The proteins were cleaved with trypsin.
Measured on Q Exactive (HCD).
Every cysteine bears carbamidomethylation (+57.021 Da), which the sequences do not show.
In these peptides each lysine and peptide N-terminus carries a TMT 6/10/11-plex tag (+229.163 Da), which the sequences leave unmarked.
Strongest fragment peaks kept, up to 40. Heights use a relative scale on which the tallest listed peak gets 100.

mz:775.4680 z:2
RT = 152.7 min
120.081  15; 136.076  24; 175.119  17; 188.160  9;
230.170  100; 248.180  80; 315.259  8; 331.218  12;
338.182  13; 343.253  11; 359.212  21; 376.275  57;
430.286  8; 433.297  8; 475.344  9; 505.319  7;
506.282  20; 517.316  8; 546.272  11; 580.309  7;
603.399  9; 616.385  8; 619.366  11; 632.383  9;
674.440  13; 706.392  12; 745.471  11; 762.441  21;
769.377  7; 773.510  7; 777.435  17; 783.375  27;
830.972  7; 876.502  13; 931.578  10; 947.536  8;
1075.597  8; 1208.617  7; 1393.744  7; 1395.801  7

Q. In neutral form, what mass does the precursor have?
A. 1548.921 Da; that is (m/z − 1.00728) times 2.

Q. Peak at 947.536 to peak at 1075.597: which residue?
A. The separation is 128.061, consistent with glutamine (Q) at residue mass 128.059.

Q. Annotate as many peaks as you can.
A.
- 120.081: Imm-F
- 230.170: cleaved tag
- 331.218: a1
- 359.212: b1
- 376.275: y1
- 475.344: y2
- 506.282: b2
- 603.399: y3
- 619.366: b3
- 674.440: y4
- 706.392: b4
- 773.510: y5
- 777.435: b5
- 876.502: b6
- 931.578: y7
- 947.536: b7
- 1075.597: b8

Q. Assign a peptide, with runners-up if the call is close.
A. EFISAVAQVK (99%)

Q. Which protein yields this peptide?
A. Protein furry homolog-like (FRYL, O94915), residues 2916 to 2925.

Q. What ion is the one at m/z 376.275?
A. Identity of m/z 376.275: y1 - the last residue (K), charge 1+.